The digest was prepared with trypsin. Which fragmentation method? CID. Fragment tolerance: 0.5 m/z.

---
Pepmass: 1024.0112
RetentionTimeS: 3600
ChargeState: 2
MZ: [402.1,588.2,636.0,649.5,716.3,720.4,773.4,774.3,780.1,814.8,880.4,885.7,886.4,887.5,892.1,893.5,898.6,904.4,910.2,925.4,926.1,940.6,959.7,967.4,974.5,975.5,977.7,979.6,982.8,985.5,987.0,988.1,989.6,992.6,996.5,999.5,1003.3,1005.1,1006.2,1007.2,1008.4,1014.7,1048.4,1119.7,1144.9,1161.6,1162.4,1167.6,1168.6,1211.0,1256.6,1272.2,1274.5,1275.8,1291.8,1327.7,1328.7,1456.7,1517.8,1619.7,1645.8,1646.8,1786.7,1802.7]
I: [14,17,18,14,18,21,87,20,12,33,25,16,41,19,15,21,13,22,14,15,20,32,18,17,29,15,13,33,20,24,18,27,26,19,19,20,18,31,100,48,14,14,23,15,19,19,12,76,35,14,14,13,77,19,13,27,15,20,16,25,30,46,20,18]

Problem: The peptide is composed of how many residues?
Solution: 20 residues in total.

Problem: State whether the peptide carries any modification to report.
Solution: Yes, report carbamidomethylation on C8.

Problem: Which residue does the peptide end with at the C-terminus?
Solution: The residue is lysine (K).

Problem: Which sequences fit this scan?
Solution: AAGIDYEC[Carbamidomethyl]PALIGSVQPSAK - 99%

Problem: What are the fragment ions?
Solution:
  402.1 y4
  716.3 y7
  720.4 b7
  773.4 y8
  774.3 y8 13C
  880.4 b8
  886.4 y9
  887.5 y9 13C
  979.6 y19-H2O++
  999.5 y10
  1048.4 b10
  1161.6 b11
  1167.6 y12
  1168.6 y12 13C
  1256.6 b12-H2O
  1274.5 b12
  1327.7 y13
  1328.7 y13 13C
  1456.7 y14
  1517.8 b15
  1619.7 y15
  1645.8 b16

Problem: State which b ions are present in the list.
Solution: b7, b8, b10, b11, b12, b15 and b16.

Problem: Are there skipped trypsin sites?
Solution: None.

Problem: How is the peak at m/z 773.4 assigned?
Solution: The signal at m/z 773.4 is annotated y8: the last 8 residues (GSVQPSAK), charge 1+.

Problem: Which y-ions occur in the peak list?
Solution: y4, y7, y8, y9, y10, y12, y13, y14 and y15.